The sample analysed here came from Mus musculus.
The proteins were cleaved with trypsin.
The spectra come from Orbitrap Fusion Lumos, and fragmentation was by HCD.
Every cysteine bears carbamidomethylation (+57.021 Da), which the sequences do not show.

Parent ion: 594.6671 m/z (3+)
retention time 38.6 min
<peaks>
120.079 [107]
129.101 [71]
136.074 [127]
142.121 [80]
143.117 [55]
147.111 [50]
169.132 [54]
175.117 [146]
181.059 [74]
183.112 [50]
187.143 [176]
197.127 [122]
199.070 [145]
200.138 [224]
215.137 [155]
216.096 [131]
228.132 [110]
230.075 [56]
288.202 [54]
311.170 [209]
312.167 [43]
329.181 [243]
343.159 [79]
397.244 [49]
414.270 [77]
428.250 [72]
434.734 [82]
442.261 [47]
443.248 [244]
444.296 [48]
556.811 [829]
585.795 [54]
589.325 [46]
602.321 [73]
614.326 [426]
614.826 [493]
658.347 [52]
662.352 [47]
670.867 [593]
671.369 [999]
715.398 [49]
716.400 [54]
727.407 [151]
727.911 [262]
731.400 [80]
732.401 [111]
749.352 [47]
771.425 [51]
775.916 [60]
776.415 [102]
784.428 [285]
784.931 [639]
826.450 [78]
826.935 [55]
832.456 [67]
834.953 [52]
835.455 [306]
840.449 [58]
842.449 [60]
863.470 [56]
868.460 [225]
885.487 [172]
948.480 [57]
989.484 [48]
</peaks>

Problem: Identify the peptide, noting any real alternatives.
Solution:
1) LTNILDGGIPNTELRR	confident, 99%

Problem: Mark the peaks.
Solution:
mz,ion
175.117,y1
187.143,a2
197.127,b2-H2O
200.138,int NI-CO
215.137,b2
216.096,int TN
228.132,int NI
230.075,int DGG
311.170,b3-H2O
329.181,b3
343.159,int LDGG
414.270,a4
434.734,y7-NH3²⁺
442.261,b4
443.248,y7²⁺
444.296,y3
556.811,y10²⁺
614.326,y11²⁺
614.826,y11²⁺ M+1
662.352,y12-NH3²⁺
670.867,y12²⁺
727.407,b7
775.916,y14-NH3²⁺
776.415,y14-NH3²⁺ M+1
784.428,b8
826.450,y15-NH3²⁺
834.953,y15²⁺
868.460,y7-NH3
885.487,y7

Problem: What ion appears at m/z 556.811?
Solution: m/z 556.811 is y10²⁺: the last 10 residues (GGIPNTELRR), charge 2+.

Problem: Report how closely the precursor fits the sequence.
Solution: Theoretical m/z 594.6671; mass error 0.0 ppm.

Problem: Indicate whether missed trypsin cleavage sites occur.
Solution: missed=1; after R15.